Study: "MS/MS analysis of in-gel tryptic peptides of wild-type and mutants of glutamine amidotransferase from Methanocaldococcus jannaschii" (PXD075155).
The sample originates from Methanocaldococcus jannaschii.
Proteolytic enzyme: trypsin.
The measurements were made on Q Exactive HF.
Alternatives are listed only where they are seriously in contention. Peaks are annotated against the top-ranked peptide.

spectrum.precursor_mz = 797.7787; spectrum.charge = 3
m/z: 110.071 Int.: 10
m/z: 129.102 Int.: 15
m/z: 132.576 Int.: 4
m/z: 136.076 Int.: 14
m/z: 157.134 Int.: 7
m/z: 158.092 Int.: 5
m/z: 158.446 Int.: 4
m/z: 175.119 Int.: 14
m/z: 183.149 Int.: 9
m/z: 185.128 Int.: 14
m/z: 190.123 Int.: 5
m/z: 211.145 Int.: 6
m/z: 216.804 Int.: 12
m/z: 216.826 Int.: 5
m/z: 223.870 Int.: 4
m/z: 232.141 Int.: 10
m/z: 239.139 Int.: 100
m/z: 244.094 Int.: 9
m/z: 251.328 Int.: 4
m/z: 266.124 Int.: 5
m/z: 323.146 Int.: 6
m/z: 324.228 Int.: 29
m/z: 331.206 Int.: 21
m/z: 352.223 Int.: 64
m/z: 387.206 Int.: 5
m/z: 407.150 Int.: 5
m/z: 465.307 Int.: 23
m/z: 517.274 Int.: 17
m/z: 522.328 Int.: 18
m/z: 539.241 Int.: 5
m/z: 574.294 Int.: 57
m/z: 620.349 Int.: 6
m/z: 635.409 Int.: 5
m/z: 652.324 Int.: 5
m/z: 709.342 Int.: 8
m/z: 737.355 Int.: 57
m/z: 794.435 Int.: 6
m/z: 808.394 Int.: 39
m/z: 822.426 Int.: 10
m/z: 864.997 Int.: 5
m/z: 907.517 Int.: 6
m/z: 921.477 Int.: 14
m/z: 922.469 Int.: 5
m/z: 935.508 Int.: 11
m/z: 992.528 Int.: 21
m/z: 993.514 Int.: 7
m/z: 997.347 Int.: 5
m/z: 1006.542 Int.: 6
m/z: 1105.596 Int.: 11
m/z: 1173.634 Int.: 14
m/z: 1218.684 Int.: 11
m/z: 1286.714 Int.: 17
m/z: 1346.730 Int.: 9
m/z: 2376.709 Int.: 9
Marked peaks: 175.119 y1, 232.141 y2, 331.206 y3, 517.274 y5, 574.294 y6, 737.355 y7, 808.394 y8, 921.477 y9, 992.528 y10, 1105.596 y11, 1218.684 y12, 1346.730 y13, 935.508 y18^2+, 239.139 b2, 352.223 b3, 465.307 b4, 522.328 b5, 635.409 b6, 1173.634 b11, 1286.714 b12, 158.092 y1-NH3, 211.145 a2, 324.228 a3, 157.134 internal IA-CO, 185.128 internal IA, 244.094 internal GGE, 266.124 internal HQ, 323.146 internal GHQ, 387.206 internal LGIC, 110.071 Imm-H, 136.076 Imm-Y
Interpretation: (fo)-LPILGICLGHQLIALAYGGEVGR, strong
PTMs: formylation on the N-terminus
Formula: C109H179N29O29S
Theoretical neutral mass: 2390.3144 Da
Explained intensity: 81%
Protein: GMP synthase [glutamine-hydrolyzing] subunit A (guaAA, Q58970)
Position in protein: 70-92
Species: Methanocaldococcus jannaschii
Precursor neutral mass: 2390.314 Da
Order not shown by the fragments: L1-P2, C7-H10, G19-E20